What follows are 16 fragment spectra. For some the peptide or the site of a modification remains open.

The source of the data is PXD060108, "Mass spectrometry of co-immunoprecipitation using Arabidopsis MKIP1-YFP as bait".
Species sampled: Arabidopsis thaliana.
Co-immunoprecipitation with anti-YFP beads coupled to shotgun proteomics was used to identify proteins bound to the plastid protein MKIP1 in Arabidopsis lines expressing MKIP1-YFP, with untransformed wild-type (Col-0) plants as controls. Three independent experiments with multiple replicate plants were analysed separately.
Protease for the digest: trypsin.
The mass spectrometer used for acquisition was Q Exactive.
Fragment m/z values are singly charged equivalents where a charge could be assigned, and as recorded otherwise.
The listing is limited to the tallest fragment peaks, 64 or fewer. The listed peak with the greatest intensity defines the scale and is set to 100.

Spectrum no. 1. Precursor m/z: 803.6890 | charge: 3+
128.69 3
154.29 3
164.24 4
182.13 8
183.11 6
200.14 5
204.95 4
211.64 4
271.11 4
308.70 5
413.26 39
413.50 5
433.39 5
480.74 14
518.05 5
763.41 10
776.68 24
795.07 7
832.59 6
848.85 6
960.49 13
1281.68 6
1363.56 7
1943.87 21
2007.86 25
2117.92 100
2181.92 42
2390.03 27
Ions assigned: 960.49: y8, 480.74: y8(2+), 848.85: y14(2+), 2007.86: y17, 2181.92: y19, 2117.92: y19-64, 200.14: a2
Likeliest peptide: QVSSPDVDYSYGEPTEM[Oxidation]LTPR + a sodium ion in place of a proton (+21.982 Da) (site open)
Certainty: 25%

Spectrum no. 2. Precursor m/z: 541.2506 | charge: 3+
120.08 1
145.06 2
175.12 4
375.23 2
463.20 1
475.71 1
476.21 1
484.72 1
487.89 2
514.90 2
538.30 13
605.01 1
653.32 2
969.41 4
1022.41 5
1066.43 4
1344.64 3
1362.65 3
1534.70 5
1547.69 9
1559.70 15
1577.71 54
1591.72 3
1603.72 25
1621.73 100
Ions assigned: 175.12: y1, 375.23: y3, 538.30: y4, 653.32: y5, 1362.65: y11, 1534.70: y13, 145.06: b2, 969.41: b9, 1344.64: y11-18, 476.21: b9-18(2+), 1066.43: b10-18, 1621.73: parent
Likeliest peptide: SGDELTSLKDYVTR with a calcium ion in place of two protons (+37.947 Da); the site is not settled
Certainty: 90%

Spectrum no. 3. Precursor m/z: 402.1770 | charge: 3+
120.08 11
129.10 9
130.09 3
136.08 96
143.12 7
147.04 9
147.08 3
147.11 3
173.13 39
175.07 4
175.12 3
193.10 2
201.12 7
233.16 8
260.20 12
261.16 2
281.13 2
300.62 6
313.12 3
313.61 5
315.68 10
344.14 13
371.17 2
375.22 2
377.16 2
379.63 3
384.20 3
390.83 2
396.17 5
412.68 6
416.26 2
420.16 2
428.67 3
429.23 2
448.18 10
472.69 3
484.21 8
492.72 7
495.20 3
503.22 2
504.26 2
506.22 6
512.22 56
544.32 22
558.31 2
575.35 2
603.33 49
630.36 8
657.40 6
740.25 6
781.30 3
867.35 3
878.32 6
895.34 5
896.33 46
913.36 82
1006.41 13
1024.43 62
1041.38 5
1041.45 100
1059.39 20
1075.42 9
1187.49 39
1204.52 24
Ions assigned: 147.11: y1, 261.16: y2, 379.63: y6(2+), 492.72: y8(2+), 1041.45: y9, 129.10: y1-18, 130.09: y1-17, 740.25: y6-18, 484.21: y8-17(2+), 1024.43: y9-17, 512.22: y9-18(2+), 1041.38: b9-17, 193.10: a2, 396.17: parent-18(3+), 1204.52: parent, 136.08: imm. Y
Likeliest peptide: YGLLDESQNK, carrying a calcium ion in place of two protons (+37.947 Da) at an undetermined site
Certainty: 85%

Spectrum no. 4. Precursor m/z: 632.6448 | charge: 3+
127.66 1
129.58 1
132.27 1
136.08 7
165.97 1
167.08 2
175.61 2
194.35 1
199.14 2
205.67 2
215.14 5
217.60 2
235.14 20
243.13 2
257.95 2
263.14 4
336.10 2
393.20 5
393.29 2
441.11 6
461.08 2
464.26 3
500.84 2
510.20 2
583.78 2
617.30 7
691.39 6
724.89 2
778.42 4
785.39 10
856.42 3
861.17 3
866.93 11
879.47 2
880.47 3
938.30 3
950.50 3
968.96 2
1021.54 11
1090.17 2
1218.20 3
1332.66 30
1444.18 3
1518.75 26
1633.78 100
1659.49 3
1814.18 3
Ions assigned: no ion series assigned
Likeliest peptide: none found

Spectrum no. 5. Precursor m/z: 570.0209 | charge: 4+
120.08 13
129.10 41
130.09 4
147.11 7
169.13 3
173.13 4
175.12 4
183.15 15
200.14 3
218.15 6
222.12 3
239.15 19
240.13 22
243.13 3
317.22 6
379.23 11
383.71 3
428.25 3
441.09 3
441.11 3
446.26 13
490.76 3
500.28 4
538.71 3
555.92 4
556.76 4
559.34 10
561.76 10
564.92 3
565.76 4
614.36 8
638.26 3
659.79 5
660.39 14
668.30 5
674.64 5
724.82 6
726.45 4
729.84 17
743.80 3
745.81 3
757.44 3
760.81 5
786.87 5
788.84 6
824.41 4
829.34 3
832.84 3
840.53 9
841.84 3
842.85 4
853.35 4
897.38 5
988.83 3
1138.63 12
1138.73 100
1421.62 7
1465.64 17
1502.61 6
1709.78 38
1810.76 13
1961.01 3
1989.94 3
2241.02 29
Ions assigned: 147.11: y1, 218.15: y2, 317.22: y3, 446.26: y4, 559.34: y5, 660.39: y6, 757.44: y7, 379.23: y7(2+), 659.79: y12(2+), 1465.64: y13, 1810.76: y16, 638.26: b10(2+), 760.81: b13(2+), 129.10: y1-18, 130.09: y1-17, 200.14: y2-18, 428.25: y4-18, 788.84: y14-18(2+), 897.38: y16-17(2+), 239.15: b2-18, 240.13: b2-17, 120.08: b2-18(2+), 1502.61: b13-18, 565.76: parent-17(4+)
Likeliest peptide: QKPISEEFDYTSGPTIEVAK + a calcium ion in place of two protons (+37.947 Da) (site open)
Certainty: 90%

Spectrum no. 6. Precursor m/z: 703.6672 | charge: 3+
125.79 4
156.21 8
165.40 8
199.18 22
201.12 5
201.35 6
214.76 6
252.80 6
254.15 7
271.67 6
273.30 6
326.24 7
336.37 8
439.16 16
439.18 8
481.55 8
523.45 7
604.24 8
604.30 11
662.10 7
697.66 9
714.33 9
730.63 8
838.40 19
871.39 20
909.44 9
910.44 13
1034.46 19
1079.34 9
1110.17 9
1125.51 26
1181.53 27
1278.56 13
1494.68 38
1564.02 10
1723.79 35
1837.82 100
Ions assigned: no ion series assigned
Likeliest peptide: no peptide assigned

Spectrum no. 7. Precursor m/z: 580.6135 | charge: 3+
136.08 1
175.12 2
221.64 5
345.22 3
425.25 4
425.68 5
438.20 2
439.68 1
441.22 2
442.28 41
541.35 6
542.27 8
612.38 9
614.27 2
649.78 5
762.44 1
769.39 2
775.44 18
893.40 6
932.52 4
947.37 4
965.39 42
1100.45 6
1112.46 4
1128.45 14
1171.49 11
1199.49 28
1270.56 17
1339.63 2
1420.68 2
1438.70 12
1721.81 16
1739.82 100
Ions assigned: 175.12: y1, 345.22: y3, 442.28: y4, 221.64: y4(2+), 541.35: y5, 612.38: y6, 775.44: y7, 1339.63: y13, 1438.70: y14, 769.39: y15(2+), 542.27: y16(3+), 965.39: b10, 1128.45: b11, 1199.49: b12, 425.25: y4-17, 1420.68: y14-18, 947.37: b10-18, 1100.45: a11, 1171.49: a12, 1739.82: parent, 136.08: imm. Y
Likeliest peptide: DSVVLSGGPDYAVPLGR and a calcium ion in place of two protons (+37.947 Da), position not fixed by the fragments
Certainty: 90%

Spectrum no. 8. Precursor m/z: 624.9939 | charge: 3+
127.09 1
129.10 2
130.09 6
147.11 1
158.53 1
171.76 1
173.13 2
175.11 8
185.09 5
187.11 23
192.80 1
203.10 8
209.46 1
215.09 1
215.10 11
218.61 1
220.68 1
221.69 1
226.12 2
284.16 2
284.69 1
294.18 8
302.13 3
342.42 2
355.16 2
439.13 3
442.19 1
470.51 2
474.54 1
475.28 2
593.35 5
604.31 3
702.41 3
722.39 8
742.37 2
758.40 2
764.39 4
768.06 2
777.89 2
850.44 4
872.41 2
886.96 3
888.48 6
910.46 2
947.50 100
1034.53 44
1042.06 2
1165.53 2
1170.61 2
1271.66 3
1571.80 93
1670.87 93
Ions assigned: 147.11: y1, 475.28: y5, 702.41: y7, 910.46: y9, 1170.61: y11, 1271.66: y12, 1571.80: y16, 1670.87: y17, 203.10: b2, 129.10: y1-18, 130.09: y1-17, 777.89: y16-17(2+), 185.09: b2-18, 284.16: b3-18, 175.11: a2, 187.11: int SV
Likeliest peptide: TTVGGSVTFLGENIATGVK, carrying a sodium ion in place of a proton (+21.982 Da) at an undetermined site
Certainty: 90%

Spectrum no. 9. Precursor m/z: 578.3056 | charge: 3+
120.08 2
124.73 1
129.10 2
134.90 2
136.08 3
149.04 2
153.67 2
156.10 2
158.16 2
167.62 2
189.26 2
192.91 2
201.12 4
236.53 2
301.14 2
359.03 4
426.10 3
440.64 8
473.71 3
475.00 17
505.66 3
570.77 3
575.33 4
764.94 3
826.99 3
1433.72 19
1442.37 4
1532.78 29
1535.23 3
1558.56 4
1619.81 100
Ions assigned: 575.33: y5, 1433.72: y13, 1532.78: y14, 1619.81: y15, 201.12: b2
Likeliest peptide: ISVSNPNPDIVMVGIR + a sodium ion in place of a proton (+21.982 Da) (site open)
Certainty: 30%

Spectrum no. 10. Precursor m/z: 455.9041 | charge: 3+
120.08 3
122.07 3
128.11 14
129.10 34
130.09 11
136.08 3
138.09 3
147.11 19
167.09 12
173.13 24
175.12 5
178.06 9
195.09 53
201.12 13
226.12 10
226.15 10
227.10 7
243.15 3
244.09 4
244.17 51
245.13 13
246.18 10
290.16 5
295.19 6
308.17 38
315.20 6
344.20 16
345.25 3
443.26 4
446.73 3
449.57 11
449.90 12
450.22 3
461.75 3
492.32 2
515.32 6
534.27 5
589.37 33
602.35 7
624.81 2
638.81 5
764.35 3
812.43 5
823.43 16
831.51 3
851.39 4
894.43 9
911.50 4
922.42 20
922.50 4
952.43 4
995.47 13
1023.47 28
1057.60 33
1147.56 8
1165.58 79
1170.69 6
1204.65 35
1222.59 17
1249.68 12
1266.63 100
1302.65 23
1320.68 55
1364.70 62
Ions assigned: no ion series assigned
Likeliest peptide: no peptide assigned

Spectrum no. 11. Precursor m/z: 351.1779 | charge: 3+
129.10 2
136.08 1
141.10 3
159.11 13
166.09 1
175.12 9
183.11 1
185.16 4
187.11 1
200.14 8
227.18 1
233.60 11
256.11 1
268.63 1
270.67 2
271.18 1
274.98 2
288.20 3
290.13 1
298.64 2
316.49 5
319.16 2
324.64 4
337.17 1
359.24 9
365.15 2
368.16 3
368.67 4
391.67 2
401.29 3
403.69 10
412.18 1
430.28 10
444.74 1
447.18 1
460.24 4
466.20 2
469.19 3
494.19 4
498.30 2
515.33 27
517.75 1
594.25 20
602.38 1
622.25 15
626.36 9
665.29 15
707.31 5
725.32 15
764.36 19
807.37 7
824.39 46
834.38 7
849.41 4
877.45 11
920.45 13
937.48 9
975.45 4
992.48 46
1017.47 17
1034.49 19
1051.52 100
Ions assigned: 175.12: y1, 288.20: y2, 359.24: y3, 430.28: y4, 725.32: y6, 824.39: y7, 937.48: y8, 494.19: b4, 622.25: b5, 271.18: y2-17, 707.31: y6-18, 807.37: y7-17, 403.69: y7-18(2+), 920.45: y8-17, 460.24: y8-18(2+), 200.14: a2, 466.20: a4, 594.25: a5, 1051.52: parent
Likeliest peptide: NIVEQAAIR plus a calcium ion in place of two protons (+37.947 Da), site not determined
Certainty: 90%

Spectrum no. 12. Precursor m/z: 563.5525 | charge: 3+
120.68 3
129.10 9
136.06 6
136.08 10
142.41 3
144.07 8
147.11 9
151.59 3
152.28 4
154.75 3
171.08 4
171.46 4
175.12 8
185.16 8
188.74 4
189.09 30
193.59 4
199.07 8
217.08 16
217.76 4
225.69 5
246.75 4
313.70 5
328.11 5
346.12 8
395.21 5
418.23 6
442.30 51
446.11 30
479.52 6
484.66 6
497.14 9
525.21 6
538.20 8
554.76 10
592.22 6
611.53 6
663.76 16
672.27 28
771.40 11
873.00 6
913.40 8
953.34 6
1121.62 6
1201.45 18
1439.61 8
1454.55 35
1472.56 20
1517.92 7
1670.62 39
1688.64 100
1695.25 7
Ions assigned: 147.11: y1, 418.23: y4, 1201.45: y11, 672.27: y13(2+), 1472.56: y14, 525.21: y15(3+), 217.08: b2, 346.12: b3, 129.10: y1-18, 592.22: y11-18(2+), 663.76: y13-17(2+), 1454.55: y14-18, 199.07: b2-18, 328.11: b3-18, 189.09: a2, 1688.64: parent
Likeliest peptide: DTEAAVDAEDESAAEK and a calcium ion in place of two protons (+37.947 Da), position not fixed by the fragments
Certainty: 40%

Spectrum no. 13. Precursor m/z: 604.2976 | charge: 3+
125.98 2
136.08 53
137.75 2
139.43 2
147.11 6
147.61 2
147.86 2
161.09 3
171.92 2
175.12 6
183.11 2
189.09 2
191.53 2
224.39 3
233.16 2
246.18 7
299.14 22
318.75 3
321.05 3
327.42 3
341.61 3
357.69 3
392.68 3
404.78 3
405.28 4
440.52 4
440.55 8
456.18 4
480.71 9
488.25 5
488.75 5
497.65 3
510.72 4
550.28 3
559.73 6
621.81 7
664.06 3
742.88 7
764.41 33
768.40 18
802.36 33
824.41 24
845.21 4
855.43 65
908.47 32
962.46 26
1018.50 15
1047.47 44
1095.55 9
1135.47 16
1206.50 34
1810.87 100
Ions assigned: 175.12: y1, 764.41: y7, 621.81: y11(2+), 742.88: y13(2+), 824.41: y14(2+), 456.18: b3, 1047.47: b8, 299.14: a2, 1810.87: parent, 136.08: imm. Y
Likeliest peptide: YYEIILVDPAHNAVR with a calcium ion in place of two protons (+37.947 Da); the site is not settled
Certainty: 40%

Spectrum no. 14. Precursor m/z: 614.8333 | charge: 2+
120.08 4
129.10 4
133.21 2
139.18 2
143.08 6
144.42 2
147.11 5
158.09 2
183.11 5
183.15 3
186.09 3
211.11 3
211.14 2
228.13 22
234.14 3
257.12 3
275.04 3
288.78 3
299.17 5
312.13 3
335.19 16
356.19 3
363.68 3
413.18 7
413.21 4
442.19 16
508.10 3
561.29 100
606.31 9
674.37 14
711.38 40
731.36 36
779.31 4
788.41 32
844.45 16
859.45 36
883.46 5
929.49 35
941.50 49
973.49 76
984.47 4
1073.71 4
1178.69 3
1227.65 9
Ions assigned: 147.11: y1, 234.14: y2, 335.19: y3, 561.29: y5, 674.37: y6, 788.41: y7, 859.45: y8, 973.49: y9, 143.08: b2, 129.10: y1-18, 158.09: int NA-28, 183.15: int LP-28, 186.09: int NA, 211.14: int LP, 228.13: int IN, 299.17: int AIN, 413.21: int INAN
Likeliest peptide: AAINANLPETSK
Certainty: 90%
Elemental formula: C52H89N15O19
Calculated monoisotopic mass: 1227.6459 Da
Intensity explained: 55%
Order not fixed by the main ion series: P8-E9

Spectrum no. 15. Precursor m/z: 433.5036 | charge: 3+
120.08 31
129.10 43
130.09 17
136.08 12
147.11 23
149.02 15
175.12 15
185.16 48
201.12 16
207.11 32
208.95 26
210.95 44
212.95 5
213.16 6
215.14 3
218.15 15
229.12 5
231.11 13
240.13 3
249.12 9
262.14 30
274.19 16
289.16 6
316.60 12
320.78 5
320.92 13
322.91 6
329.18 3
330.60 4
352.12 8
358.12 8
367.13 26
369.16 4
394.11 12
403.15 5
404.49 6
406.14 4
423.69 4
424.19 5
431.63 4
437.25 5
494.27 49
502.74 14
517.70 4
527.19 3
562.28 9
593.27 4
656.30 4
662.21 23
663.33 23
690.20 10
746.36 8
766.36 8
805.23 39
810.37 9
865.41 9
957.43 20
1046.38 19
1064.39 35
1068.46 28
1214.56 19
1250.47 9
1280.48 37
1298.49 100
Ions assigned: 175.12: y1, 274.19: y2, 437.25: y3, 494.27: y4, 1064.39: y10, 404.49: y11(3+), 690.20: b7, 805.23: b8, 1046.38: y10-18, 207.11: a2, 662.21: a7, 1298.49: parent, 120.08: imm. F, 136.08: imm. Y
Likeliest peptide: SFSSGGEDGYVR, carrying a calcium ion in place of two protons (+37.947 Da) at an undetermined site
Certainty: 90%

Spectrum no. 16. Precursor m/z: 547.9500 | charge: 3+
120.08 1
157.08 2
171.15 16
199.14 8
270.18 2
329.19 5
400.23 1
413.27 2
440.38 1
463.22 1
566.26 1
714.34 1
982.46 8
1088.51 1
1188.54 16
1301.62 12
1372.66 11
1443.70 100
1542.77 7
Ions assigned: 329.19: y3, 400.23: y4, 566.26: y10(2+), 1188.54: y11, 1301.62: y12, 1372.66: y13, 1443.70: y14, 1542.77: y15, 199.14: b2, 270.18: b3, 982.46: b10, 171.15: a2, 120.08: imm. F
Likeliest peptide: VVAALGYDNGIFAPGR plus a sodium ion in place of a proton (+21.982 Da), site not determined
Certainty: 90%